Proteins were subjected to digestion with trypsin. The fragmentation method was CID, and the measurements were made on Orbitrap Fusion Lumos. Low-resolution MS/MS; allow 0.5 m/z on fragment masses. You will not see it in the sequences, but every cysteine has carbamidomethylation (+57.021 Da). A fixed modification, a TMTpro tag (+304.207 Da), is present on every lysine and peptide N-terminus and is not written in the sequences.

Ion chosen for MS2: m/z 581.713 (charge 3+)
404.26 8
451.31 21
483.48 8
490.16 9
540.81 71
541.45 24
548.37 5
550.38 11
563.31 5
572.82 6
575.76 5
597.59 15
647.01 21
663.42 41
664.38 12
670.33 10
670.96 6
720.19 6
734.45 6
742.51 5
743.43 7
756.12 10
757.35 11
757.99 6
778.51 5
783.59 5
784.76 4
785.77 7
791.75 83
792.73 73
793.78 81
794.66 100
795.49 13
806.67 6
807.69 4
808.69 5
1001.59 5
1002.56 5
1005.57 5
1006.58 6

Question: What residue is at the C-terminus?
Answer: Lysine, symbol K.

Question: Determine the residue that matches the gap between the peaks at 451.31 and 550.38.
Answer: The gap equals 99.07 and corresponds to valine (V), which has a residue mass of 99.07.

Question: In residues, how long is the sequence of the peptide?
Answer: The peptide has 7 residues.

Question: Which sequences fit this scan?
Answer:
#1 VKEDLVK	high

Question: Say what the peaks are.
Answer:
ion	m/z
y1+	451.31
y2+	550.38
y3+	663.42
y4+	778.51
y6++	670.33
b1+	404.26
b3++	483.48
b4++	540.81
b5++	597.59
b6++	647.01
a2+	808.69
y3+ isotope	664.38